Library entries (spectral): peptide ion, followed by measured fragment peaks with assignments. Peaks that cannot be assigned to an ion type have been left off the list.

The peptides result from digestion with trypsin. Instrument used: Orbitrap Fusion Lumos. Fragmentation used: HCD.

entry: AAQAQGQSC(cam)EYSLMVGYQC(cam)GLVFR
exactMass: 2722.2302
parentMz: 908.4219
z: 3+
mz_values: [136.076,175.119,271.140,322.189,342.181,421.257,440.232,470.242,534.337,591.366,599.813,655.321,742.345,751.396,879.453,1031.428,1042.523,1082.526,1099.539,1194.486,1198.606,1263.525,1264.512,1281.528,1329.651,1330.664,1376.583,1377.597,1394.586,1529.768]
intensity_values: [15,7,9,19,7,15,4,12,3,9,5,12,4,26,21,13,28,6,100,5,36,16,14,8,12,14,4,6,7,4]
assignment: ["Imm-Y","y1","b3","y2","b4","y3","y7^2+","b5","y4","y5","y10^2+","b7","b8","y6","y7","b10","y8","y9-17","y9","b11","y10","b12-18","b12-17","b12","y11","y11 isotope","b13-18","b13-17","b13","y13"]
Certainty: 99%

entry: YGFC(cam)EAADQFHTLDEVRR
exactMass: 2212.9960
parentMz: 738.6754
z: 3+
mz_values: [120.081,133.042,136.076,175.118,193.097,221.093,280.169,308.106,361.117,365.129,368.160,500.199,513.279,528.193,559.332,616.291,650.842,665.315,684.322,708.357,732.670,733.007,743.876,779.396,834.915,835.404,843.916,914.926,915.428,923.932,997.468,1016.979,1025.976]
intensity_values: [32,4,28,6,5,18,5,8,3,4,9,4,4,4,5,14,22,14,7,13,5,11,39,69,9,11,81,7,12,100,25,5,58]
assignment: ["Imm-F","Imm-C(cam)","Imm-Y","y1","a2","b2","y4^2+","internal-FC(cam)","internal-C(cam)EA","internal-GFC(cam)","b3","a4","y8^2+","b4","y4","y15^3+","y10^2+","y16^3+","y17^3+","y11^2+","precursor-18^3+","precursor-18^3+ isotope","y12^2+","y13^2+","y14-18^2+","y14-17^2+","y14^2+","y15-18^2+","y15-18^2+ isotope","y15^2+","y16^2+","y17-18^2+","y17^2+"]
Certainty: 99%

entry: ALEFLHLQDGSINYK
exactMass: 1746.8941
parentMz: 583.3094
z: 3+
mz_values: [110.071,120.081,129.102,136.075,147.112,157.134,185.129,215.139,243.136,251.150,277.119,310.175,424.218,527.261,537.306,587.798,644.337,681.358,717.872,773.392,773.887,782.395,782.897,796.387,838.939,839.446,907.426,924.444,1037.538,1174.580]
intensity_values: [7,9,8,16,11,100,32,8,4,10,10,9,10,8,6,39,13,13,30,33,37,83,95,12,11,18,9,20,27,10]
assignment: ["Imm-H","Imm-F","y1-18","Imm-Y","y1","a2","b2","internal-LE-28","internal-LE","internal-LH","internal-EF","y2","y3","internal-EFLH","y4","y10^2+","y11^2+","y6","y12^2+","y13-18^2+","y13-17^2+","y13^2+","y13^2+ isotope","y7","y14^2+","y14^2+ isotope","y8-17","y8","y9","y10"]
Certainty: 99%

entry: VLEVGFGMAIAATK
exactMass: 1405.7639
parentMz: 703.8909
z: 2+
mz_values: [120.081,129.102,130.086,147.112,185.166,213.161,342.204,390.238,441.268,503.314,574.361,762.417,909.485,966.515,1065.588,1194.630]
intensity_values: [28,12,7,10,53,53,44,9,9,9,11,36,28,100,45,51]
assignment: ["Imm-F","y1-18","y1-17","y1","a2","b2","b3","y4","b4","y5","y6","y8","y9","y10","y11","y12"]
Certainty: 99%